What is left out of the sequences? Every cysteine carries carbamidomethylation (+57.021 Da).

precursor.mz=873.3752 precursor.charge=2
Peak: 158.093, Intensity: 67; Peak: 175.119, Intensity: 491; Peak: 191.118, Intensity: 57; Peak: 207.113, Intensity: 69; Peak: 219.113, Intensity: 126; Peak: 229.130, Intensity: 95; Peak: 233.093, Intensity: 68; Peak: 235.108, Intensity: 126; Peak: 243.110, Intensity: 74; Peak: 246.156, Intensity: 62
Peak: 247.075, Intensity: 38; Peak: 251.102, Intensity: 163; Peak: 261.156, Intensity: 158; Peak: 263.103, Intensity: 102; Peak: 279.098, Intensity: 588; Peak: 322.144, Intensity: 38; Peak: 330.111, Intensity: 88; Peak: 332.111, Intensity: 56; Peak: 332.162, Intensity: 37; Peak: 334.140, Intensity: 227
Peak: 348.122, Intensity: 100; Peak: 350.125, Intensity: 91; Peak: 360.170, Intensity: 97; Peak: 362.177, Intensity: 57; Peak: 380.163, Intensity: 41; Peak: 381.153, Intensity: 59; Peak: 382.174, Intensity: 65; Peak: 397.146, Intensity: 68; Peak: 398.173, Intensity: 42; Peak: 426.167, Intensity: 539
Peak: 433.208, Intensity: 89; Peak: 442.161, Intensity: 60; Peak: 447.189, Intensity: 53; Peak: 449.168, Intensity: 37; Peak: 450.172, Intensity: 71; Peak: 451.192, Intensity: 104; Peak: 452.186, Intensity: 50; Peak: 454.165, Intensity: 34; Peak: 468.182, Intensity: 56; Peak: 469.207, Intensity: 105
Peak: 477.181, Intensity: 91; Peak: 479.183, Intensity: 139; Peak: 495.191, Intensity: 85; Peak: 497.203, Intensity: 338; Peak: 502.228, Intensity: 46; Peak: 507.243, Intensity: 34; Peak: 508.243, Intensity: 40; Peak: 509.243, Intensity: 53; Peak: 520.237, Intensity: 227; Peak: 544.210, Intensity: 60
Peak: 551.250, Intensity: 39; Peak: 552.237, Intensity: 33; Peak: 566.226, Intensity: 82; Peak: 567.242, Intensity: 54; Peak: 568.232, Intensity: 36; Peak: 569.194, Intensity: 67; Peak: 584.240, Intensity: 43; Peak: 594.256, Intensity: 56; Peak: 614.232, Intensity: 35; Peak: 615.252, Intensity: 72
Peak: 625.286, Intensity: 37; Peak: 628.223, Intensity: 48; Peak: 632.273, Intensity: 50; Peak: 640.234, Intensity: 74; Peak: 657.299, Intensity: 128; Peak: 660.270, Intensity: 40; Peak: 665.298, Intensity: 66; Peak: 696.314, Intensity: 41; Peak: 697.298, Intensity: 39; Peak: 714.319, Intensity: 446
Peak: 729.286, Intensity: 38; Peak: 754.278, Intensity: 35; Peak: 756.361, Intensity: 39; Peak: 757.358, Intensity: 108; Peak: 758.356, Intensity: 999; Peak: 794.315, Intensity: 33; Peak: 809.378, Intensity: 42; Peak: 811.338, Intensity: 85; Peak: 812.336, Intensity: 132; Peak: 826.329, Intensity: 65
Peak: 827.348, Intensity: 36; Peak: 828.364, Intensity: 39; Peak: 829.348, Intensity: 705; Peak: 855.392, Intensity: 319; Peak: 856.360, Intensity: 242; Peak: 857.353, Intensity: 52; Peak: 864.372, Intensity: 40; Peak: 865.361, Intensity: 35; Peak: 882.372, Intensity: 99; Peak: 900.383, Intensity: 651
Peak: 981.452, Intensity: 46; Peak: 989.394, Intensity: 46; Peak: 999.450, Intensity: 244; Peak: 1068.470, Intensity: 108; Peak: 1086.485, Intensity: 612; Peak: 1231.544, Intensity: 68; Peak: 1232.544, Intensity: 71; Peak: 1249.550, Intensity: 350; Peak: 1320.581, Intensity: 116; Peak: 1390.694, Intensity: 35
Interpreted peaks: 261.156 y2 | 433.208 y4 | 520.237 y5 | 657.299 y6 | 714.319 y7 | 829.348 y8 | 900.383 y9 | 999.450 y10 | 1086.485 y11 | 1249.550 y12 | 1320.581 y13 | 279.098 b2 | 426.167 b3 | 497.203 b4 | 660.270 b5 | 502.228 y5-18 | 696.314 y7-18 | 697.298 y7-17 | 811.338 y8-18 | 882.372 y9-18 | 981.452 y10-18 | 1068.470 y11-18 | 1231.544 y12-18 | 729.286 b6-18 | 828.364 b7-18 | 251.102 a2 | 398.173 a3 | 469.207 a4 | 632.273 a5 | 864.372 precursor-18^2 | 191.118 int. FA-28 | 207.113 int. AY-28 | 219.113 int. FA | 235.108 int. AY | 263.103 int. DF | 334.140 int. DFA | 381.153 int. ADGH | 382.174 int. FAY | 397.146 int. DGHS | 1232.544 y12-18 13C
Best match: YDFAYSVADGHSGDNK - confident
Mods: none
Chemical formula: C76H104N20O28
Theoretical neutral mass: 1744.7329 Da
Intensity explained: 57%
Bond coverage: 12 of 15
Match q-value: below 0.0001
Neutral mass: 1744.736 Da

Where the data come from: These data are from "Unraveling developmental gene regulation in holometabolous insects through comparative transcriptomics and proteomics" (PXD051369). The material is from Bombyx mori. Recorded for this sample: material: whole animal; time: pupa, day 3 post-pupation; stage: pupa. The digesting enzyme was trypsin. The peptide ions were fragmented by HCD; the mass spectrometer was Orbitrap Exploris 480.